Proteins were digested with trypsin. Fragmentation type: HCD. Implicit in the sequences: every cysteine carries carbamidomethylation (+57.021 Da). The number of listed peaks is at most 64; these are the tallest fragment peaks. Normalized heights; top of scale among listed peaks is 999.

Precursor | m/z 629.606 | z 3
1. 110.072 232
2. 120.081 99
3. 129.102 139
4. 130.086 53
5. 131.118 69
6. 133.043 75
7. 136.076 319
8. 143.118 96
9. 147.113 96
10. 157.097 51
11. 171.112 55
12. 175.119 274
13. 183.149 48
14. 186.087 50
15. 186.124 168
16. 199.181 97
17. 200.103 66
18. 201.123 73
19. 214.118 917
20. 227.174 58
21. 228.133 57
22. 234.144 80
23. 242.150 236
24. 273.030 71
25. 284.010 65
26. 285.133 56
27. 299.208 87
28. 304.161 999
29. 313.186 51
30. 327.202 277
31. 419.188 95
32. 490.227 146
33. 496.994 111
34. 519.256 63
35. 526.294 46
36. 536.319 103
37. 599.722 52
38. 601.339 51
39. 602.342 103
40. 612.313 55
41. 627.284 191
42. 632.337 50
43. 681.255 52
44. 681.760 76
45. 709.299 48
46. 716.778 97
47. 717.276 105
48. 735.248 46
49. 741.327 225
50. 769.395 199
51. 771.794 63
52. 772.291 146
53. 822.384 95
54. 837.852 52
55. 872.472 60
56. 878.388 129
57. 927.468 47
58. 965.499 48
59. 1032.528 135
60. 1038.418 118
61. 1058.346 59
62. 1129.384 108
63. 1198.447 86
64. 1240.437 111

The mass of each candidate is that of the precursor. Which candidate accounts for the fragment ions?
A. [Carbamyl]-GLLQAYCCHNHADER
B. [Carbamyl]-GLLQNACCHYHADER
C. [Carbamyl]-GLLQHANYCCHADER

A, i.e. [Carbamyl]-GLLQAYCCHNHADER.

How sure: 99%
Peak assignments: 175.119 -> y1 | 304.161 -> y2 | 419.188 -> y3 | 490.227 -> y4 | 627.284 -> y5 | 741.327 -> y6 | 878.388 -> y7 | 1038.418 -> y8 | 1198.447 -> y9 | 599.722 -> y9^2 | 681.255 -> y10^2 | 716.778 -> y11^2 | 214.118 -> b2 | 327.202 -> b3 | 526.294 -> b5 | 771.794 -> y12-H2O^2 | 772.291 -> y12-NH3^2 | 186.124 -> a2 | 299.208 -> a3 | 199.181 -> internal-LL-CO | 200.103 -> internal-QA | 227.174 -> internal-LL | 242.150 -> internal-LQ | 313.186 -> internal-LQA | 110.072 -> immonium H | 133.043 -> immonium C(cam) | 136.076 -> immonium Y | 681.760 -> y10^2 M+1 | 717.276 -> y11^2 M+1